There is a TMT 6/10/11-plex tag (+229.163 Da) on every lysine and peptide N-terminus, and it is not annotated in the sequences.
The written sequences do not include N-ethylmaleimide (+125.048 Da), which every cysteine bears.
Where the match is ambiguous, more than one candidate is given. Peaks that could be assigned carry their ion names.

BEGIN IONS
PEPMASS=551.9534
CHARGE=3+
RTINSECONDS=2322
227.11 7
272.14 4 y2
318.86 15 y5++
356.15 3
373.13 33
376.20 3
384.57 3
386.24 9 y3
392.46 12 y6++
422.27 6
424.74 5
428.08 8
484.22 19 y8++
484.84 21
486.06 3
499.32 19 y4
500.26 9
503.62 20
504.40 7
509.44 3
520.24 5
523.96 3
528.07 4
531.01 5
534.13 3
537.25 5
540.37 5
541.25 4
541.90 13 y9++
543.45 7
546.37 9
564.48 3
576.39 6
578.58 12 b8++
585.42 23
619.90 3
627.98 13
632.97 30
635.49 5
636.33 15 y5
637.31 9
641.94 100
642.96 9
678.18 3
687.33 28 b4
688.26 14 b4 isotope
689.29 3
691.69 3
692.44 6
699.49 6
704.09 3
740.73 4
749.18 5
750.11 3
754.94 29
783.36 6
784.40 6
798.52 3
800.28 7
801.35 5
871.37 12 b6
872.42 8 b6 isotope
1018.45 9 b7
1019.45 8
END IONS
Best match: CGGDIAFHLNPR
Probability: 0.99
Other possibilities: none close
Mods: only the fixed ones | Molecular formula: C70[13C]4H113N20[15N]O20S | Precursor error: +5.3 ppm | Backbone bonds with an ion: 7 of 11 | From protein: Galectin-9 (Lgals9, O08573) | Species: Mus musculus | Precursor neutral mass: 1652.838 Da

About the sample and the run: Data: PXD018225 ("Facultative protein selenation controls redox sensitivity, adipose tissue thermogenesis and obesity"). The origin of the sample is Mus musculus. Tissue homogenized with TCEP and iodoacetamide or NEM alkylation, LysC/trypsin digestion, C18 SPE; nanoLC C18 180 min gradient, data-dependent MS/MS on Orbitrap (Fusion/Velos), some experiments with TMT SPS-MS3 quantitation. Digestion was done with trypsin. Acquired on LTQ Orbitrap Velos with CID. Expect fragment mass errors of up to 0.5 m/z.